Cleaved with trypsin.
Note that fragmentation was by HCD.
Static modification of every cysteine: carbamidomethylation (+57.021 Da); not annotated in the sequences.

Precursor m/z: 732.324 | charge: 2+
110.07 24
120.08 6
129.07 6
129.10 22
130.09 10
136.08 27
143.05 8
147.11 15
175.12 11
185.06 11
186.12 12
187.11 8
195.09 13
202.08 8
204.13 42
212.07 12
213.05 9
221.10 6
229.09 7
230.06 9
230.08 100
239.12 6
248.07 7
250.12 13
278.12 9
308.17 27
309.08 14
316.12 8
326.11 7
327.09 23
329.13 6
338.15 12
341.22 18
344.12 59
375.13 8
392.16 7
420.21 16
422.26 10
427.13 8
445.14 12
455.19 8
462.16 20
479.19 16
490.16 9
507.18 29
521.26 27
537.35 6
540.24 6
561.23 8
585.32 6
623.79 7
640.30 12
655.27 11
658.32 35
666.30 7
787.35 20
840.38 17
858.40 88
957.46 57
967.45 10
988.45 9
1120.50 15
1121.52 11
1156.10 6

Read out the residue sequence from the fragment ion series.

The 2+ precursor at m/z 732.324 corresponds to a neutral mass of 1462.633 Da.

y series read C-terminus first; origin at water plus a proton (19.018):
y1 147.11: +128.09 = K
y2 204.13: +57.02 = G
y4 420.21: +216.08 = a mass that would fit D + T, or E + S
y5 521.26: +101.05 = T
y6 658.32: +137.06 = H
y7 787.35: +129.03 = E
y8 858.40: +71.05 = A
y9 957.46: +99.06 = V
Between the last y ion and the whole peptide (MH+): 506.18 = an unassigned stretch

b ions read from the N-terminal end; the starting point is a proton (1.007):
b2 230.08: +229.07 = a mass that would fit D + N
b3 344.12: +114.04 = N
b4 507.18: +163.06 = Y

These steps get as far as [gap 229.07]NYVAEHT[gap 216.08]GK, leaving the gaps open.

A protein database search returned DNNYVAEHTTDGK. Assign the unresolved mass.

229.07 Da is DN, whose residues add up to 229.070.
216.08 Da is TD, whose residues add up to 216.075.
Calculated mass 1462.632 Da; observed 1462.633 Da.

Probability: 99%
Fragment assignments: 110.07 (immonium H) | 129.10 (y1-H2O) | 130.09 (y1-NH3) | 136.08 (immonium Y) | 147.11 (y1) | 186.12 (y2-H2O) | 187.11 (y2-NH3) | 202.08 (a2) | 204.13 (y2) | 212.07 (b2-H2O) | 213.05 (b2-NH3) | 221.10 (int. HT-H2O) | 229.09 (int. NN) | 230.08 (b2) | 239.12 (int. HT) | 250.12 (int. NY-CO) | 278.12 (int. NY) | 316.12 (a3) | 326.11 (b3-H2O) | 327.09 (b3-NH3) | 338.15 (int. AEH) | 344.12 (b3) | 420.21 (y4) | 455.19 (int. HTTD) | 479.19 (a4) | 490.16 (b4-NH3) | 507.18 (b4) | 521.26 (y5) | 640.30 (y6-H2O) | 658.32 (y6) | 666.30 (y12-NH3²⁺) | 787.35 (y7) | 840.38 (y8-H2O) | 858.40 (y8) | 957.46 (y9)